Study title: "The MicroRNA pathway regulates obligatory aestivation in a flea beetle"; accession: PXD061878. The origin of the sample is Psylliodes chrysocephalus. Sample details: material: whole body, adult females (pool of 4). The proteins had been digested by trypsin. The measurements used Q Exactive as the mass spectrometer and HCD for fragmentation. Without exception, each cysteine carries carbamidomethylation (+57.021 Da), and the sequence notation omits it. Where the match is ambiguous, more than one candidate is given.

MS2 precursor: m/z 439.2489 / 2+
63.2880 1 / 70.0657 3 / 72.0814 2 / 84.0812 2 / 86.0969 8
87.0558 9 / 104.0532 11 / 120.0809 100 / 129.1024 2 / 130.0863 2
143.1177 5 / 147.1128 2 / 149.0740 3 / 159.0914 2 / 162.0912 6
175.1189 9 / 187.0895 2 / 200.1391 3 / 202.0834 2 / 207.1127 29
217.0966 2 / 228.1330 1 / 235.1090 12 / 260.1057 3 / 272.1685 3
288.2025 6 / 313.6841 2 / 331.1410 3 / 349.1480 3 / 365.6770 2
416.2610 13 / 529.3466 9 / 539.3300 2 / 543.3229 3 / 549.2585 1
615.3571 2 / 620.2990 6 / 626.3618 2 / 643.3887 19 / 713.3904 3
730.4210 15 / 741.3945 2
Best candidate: FSNIQLR
Estimated probability: 99%
Formula: C39H64N12O11
Monoisotopic mass: 876.4818 Da
Explained intensity: 79%
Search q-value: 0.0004
Source protein: C-1-tetrahydrofolate synthase, cytoplasmic (PSYICH_LOCUS15104, A0A9P0GLG2)
Location: 519-525
Neutral mass: 876.483 Da
Order taken from the database: none
Assignments:
175.1189  y1
288.2025  y2
416.2610  y3
529.3466  y4
643.3887  y5
730.4210  y6
235.1090  b2
349.1480  b3
626.3618  y5-NH3
313.6841  y5-NH3++
713.3904  y6-NH3
217.0966  b2-H2O
331.1410  b3-H2O
207.1127  a2
200.1391  int. NI-CO
202.0834  int. SN
228.1330  int. NI
86.0969  imm. L/I
87.0558  imm. N
120.0809  imm. F